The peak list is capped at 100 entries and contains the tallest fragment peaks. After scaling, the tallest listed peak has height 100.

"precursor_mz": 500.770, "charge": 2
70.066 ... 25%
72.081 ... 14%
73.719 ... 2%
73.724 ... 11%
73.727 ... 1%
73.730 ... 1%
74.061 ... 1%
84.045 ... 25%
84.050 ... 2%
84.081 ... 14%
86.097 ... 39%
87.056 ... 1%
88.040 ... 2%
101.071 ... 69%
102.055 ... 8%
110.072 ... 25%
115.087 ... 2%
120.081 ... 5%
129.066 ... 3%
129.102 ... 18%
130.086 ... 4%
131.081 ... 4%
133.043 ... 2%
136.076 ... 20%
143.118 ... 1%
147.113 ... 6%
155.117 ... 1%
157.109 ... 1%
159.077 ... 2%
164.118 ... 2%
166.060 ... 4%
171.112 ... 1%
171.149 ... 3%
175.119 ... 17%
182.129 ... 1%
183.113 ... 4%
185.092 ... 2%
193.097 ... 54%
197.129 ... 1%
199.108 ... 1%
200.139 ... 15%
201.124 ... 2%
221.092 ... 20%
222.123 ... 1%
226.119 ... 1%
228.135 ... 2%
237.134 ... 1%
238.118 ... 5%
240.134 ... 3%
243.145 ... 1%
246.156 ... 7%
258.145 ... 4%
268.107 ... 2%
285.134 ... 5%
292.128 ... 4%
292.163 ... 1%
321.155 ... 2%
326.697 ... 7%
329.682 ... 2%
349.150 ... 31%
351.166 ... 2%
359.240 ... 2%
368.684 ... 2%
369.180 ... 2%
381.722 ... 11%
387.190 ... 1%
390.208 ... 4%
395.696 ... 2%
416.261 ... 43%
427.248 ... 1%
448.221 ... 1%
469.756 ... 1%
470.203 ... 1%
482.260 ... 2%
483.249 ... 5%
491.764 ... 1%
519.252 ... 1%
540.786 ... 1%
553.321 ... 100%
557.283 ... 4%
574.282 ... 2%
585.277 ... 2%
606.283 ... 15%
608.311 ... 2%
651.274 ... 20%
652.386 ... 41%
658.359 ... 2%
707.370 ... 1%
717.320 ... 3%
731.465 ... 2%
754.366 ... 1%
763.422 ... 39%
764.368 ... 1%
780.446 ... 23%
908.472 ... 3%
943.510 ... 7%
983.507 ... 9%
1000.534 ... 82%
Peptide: GYQVHGIAR (confidence 0.99)
PTMs: none; Molecular formula: C44H69N15O12; Backbone bonds with an ion: 8 of 8; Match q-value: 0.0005; Source protein: GDP-mannose 4,6-dehydratase (NEMVEDRAFT_v1g248392, A7T0R9); Residues: 33-41; Species: Nematostella vectensis; Observed mass: 999.525 Da
Interpreted peaks: 72.081 [immonium V], 84.045 [immonium Q-NH3], 86.097 [immonium L/I], 101.071 [immonium Q], 110.072 [immonium H], 136.076 [immonium Y], 143.118 [int GI-CO], 157.109 [y1-H2O], 171.112 [int GI], 175.119 [y1], 193.097 [a2], 200.139 [int QV-CO], 221.092 [b2], 228.135 [int QV], 237.134 [int VH], 246.156 [y2], 292.128 [int YQ], 321.155 [a3], 326.697 [y6^2+], 349.150 [b3], 359.240 [y3], 416.261 [y4], 448.221 [b4], 491.764 [p-H2O^2+], 553.321 [y5], 557.283 [a5], 585.277 [b5], 652.386 [y6], 763.422 [y7-NH3], 780.446 [y7], 943.510 [y8], 1000.534 [p]

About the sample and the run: Taxonomy: Nematostella vectensis. Digestion of the proteins employed trypsin. The mass spectrometer used for acquisition was Q Exactive. Where isotope peaks gave a fragment's charge, it was converted to its singly charged m/z.